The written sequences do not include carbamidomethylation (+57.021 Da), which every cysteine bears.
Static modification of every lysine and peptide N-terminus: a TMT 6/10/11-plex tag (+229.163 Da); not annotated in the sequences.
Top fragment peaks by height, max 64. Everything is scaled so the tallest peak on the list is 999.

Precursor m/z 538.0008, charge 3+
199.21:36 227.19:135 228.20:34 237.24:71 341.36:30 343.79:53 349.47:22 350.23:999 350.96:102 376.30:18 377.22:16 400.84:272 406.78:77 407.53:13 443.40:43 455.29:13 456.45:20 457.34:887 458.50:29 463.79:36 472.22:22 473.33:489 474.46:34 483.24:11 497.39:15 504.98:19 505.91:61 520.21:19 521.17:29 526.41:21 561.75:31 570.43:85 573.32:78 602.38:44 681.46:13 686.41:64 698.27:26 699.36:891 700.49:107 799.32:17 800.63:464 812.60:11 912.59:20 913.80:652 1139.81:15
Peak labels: {"y2": 473.33, "y2 2+": 237.24, "y3": 602.38, "y4": 699.36, "y4 2+": 350.23, "y5": 812.60, "y5 2+": 406.78, "y6 2+": 463.79, "b3": 573.32, "b4": 686.41, "b5": 800.63, "b5 2+": 400.84, "b6": 913.80, "b6 2+": 457.34, "b7 2+": 505.91, "y4 isotope": 700.49}
Ranked matches: {"FPVINLPEPK": 0.99}
Elemental formula: C72[13C]8H128N14[15N]2O18
Bonds covered: 6 of 9
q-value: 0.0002
From protein: Ribosome biogenesis protein BOP1 (PAPYR_6258, A0ABQ8UIA5)
Organism: Paratrimastix pyriformis

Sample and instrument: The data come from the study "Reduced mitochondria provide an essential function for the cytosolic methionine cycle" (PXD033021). The specimen is from Paratrimastix pyriformis. Experimental condition: material: cells; tmt channels: differential centrifugation subcellular fractions (LOPIT). The peptides result from digestion with trypsin. Run on Orbitrap Fusion, fragmented with CID. Fragment tolerance: 0.5 m/z.